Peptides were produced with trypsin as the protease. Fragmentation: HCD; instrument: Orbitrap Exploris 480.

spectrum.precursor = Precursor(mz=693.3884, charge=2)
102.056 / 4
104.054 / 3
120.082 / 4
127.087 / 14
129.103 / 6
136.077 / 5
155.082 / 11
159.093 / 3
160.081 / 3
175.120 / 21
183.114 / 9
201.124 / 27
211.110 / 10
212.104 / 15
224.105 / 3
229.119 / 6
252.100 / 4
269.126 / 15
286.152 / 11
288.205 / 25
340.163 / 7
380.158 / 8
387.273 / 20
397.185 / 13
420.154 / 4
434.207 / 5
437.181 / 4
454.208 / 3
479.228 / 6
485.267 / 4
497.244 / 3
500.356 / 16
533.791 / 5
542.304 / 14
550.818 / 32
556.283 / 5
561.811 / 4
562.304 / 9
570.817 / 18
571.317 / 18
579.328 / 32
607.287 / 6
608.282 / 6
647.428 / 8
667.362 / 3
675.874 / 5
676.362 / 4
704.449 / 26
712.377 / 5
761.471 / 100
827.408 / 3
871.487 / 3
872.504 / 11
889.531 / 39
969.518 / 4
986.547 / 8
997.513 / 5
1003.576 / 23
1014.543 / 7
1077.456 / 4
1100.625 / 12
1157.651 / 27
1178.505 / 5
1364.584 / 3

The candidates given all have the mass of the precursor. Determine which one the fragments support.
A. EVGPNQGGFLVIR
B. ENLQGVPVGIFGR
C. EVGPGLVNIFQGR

EVGPNQGGFLVIR (A). Matching the b and y ions to the spectrum gives 14 for A, 1 for B and 7 for C.

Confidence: 0.99
Peaks accounted for:
m/z 102.056: a1
m/z 120.082: Imm-F
m/z 127.087: int(GP-CO)
m/z 155.082: int(GP)
m/z 175.120: y1
m/z 201.124: a2
m/z 211.110: b2-H2O
m/z 212.104: int(PN)
m/z 229.119: b2
m/z 269.126: int(GPN)
m/z 288.205: y2
m/z 340.163: int(PNQ)
m/z 387.273: y3
m/z 397.185: int(GPNQ)
m/z 454.208: int(PNQGG)
m/z 479.228: b5-H2O
m/z 500.356: y4
m/z 542.304: y10-NH3^2
m/z 550.818: y10^2
m/z 570.817: y11-NH3^2
m/z 571.317: y11-NH3^2+i
m/z 579.328: y11^2
m/z 607.287: b6-H2O
m/z 647.428: y5
m/z 704.449: y6
m/z 761.471: y7
m/z 872.504: y8-NH3
m/z 889.531: y8
m/z 986.547: y9-NH3
m/z 1003.576: y9
m/z 1100.625: y10
m/z 1157.651: y11